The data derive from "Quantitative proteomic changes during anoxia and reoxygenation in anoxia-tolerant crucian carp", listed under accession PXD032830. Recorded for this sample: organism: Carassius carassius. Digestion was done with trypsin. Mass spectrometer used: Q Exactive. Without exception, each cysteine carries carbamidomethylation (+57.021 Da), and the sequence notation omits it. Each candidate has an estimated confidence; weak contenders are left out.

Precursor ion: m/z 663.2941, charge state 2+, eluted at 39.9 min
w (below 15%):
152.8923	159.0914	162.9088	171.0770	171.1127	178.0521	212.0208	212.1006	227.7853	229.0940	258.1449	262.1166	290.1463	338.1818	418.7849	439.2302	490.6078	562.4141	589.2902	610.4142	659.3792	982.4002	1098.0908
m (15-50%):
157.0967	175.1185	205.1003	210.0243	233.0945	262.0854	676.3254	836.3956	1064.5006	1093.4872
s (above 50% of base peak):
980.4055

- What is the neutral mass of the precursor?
  M = (m/z − 1.00728) × 2 = 1324.574 Da.

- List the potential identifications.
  {"TMLGSCSGLEDR": 0.99}

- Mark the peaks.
  int. LG at 171.1127, y1 at 175.1185, a2 at 205.1003, b2 at 233.0945, int. LGS at 258.1449, y2 at 290.1463, y5 at 589.2902, y6 at 676.3254, y9 at 980.4055, y10 at 1093.4872

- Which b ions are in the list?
  b2.

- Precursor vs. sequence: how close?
  Referenced to the computed m/z of 663.2948, the error is -1.1 ppm.

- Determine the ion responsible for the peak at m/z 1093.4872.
  The ion at m/z 1093.4872 is y10, corresponding to the last 10 residues (LGSCSGLEDR), charge 1+.

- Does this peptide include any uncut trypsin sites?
  Count: 0.